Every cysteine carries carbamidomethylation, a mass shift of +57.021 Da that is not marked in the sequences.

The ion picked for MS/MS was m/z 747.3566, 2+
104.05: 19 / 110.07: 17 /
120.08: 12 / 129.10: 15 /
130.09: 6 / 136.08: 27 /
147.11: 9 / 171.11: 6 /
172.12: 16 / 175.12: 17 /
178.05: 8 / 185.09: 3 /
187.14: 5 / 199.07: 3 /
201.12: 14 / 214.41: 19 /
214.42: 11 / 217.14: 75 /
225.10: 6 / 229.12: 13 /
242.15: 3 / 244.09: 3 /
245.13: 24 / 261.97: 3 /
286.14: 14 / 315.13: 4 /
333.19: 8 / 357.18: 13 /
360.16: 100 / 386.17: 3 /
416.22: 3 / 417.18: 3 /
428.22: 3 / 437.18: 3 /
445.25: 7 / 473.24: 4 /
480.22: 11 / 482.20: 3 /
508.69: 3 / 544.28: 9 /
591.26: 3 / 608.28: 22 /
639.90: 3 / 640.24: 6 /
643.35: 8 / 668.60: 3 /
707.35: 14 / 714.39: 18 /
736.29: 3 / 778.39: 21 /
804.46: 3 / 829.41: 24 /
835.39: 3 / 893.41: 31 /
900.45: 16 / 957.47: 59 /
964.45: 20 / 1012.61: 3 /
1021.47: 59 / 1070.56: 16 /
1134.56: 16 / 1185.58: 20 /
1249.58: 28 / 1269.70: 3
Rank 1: MLDLGADAVQM(ox)GTR - 99%
Mods: oxidation on M11
Theoretical neutral mass: 1492.7014 Da
Peak annotations: 175.12 = y1 | 333.19 = y3 | 480.22 = y4 | 608.28 = y5 | 707.35 = y6 | 778.39 = y7 | 893.41 = y8 | 964.45 = y9 | 1021.47 = y10 | 1134.56 = y11 | 1249.58 = y12 | 245.13 = b2 | 360.16 = b3 | 473.24 = b4 | 416.22 = y4-CH4SO | 544.28 = y5-CH4SO | 591.26 = y5-NH3 | 643.35 = y6-CH4SO | 714.39 = y7-CH4SO | 829.41 = y8-CH4SO | 900.45 = y9-CH4SO | 957.47 = y10-CH4SO | 1070.56 = y11-CH4SO | 1185.58 = y12-CH4SO | 217.14 = a2 | 445.25 = a4 | 171.11 = internal LG | 201.12 = internal LD-CO | 229.12 = internal LD | 242.15 = internal LGA | 244.09 = internal GAD | 286.14 = internal DLG | 315.13 = internal GADA | 357.18 = internal DLGA | 104.05 = immonium M

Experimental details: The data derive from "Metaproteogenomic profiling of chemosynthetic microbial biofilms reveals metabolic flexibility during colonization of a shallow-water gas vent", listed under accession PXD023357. Recorded for this sample: organism: microbial mat metagenome (Epsilon- and Gammaproteobacteria); material: filamentous microbial biofilm; setting: shallow-water marine gas vent, about 3 m depth; extract: total protein, Laemmli buffer and urea, in-gel trypsin digest; method: label-free nanoLC-MS/MS, C18, Q Exactive HF, data-dependent acquisition. Digested with trypsin.